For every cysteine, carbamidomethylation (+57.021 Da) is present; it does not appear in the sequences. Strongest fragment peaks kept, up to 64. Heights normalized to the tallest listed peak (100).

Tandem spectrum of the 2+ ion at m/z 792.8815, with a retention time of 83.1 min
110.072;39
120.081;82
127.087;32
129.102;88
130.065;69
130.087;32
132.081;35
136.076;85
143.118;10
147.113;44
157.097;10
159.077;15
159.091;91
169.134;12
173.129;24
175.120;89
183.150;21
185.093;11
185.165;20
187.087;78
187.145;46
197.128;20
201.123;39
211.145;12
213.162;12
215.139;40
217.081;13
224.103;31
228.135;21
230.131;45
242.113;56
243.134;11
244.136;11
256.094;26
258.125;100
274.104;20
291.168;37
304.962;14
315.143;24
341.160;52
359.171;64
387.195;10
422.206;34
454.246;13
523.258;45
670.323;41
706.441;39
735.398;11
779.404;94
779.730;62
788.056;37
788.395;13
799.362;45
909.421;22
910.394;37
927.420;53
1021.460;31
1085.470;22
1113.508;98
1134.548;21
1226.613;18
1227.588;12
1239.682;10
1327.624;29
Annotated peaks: {"120.081": "immonium F", "129.102": "y1-H2O", "130.087": "y1-NH3", "147.113": "y1", "159.091": "immonium W", "187.145": "TL-CO internal", "197.128": "TL-H2O internal", "215.139": "TL internal", "230.131": "a2", "258.125": "b2", "291.168": "y3", "315.143": "WQ internal", "341.160": "b3-H2O", "359.171": "b3", "422.206": "y4", "454.246": "b4-H2O", "523.258": "y5", "670.323": "y6", "799.362": "y7", "909.421": "y8-H2O", "910.394": "y8-NH3", "927.420": "y8", "1113.508": "y9", "1327.624": "y11"}
Leading candidate: AWTLWQEFTMGSK (99%)
Mods: none
Calculated mass: 1583.7442 Da
Precursor error: +2.6 ppm
Cleavages seen: 10 of 12
Source protein: Oxysterol-binding protein (DPMN_100244, A0A9D4LFJ3)
Organism: Dreissena polymorpha
Stretches of unproven order: A1-W2, G11-S12

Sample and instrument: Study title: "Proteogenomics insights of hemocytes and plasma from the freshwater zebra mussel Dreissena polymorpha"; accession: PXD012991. Origin (species): Dreissena polymorpha. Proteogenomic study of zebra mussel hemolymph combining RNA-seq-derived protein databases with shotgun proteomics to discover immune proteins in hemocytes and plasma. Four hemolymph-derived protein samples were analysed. The digesting enzyme was trypsin. Data were collected on Q Exactive.